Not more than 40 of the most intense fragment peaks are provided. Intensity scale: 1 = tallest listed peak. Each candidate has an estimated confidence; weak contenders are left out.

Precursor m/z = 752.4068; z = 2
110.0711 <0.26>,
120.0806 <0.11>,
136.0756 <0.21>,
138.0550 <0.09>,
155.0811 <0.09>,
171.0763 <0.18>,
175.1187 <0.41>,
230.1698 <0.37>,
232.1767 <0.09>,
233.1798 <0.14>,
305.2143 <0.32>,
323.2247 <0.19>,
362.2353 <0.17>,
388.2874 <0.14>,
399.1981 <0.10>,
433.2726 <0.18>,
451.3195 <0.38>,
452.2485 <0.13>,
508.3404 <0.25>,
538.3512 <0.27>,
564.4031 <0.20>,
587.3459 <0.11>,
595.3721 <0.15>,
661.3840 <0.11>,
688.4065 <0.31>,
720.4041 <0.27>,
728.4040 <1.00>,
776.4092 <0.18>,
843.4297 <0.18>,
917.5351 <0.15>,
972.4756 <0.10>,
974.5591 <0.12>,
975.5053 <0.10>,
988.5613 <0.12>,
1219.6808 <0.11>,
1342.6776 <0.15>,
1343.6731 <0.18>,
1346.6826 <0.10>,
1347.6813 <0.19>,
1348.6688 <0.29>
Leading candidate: [TMTpro]-QVEN[Deamidated]AGAIGPSR, 99%
Modifications: a TMTpro tag on the N-terminus and deamidation on N4 | Elemental formula: C57[13C]7H107N17[15N]2O22 | Precursor mass error: -1.5 ppm | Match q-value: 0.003 | From protein: Septin-9 (SEPTIN9, Q9UHD8) | Position in protein: 118-129 | Precursor neutral mass: 1502.799 Da | Order not shown by the fragments: A5-A7, I8-S11
What each peak is:
y1 175.12
y8 728.40
y9 843.43
y10 972.48
b1 433.27
b3 661.38
b4 776.41
b7 975.51
y4-NH3 399.20
tag ion 305.21

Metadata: The sample analysed here came from Homo sapiens. Digestion enzyme: trypsin. Recorded with HCD fragmentation (instrument: Orbitrap Exploris 480).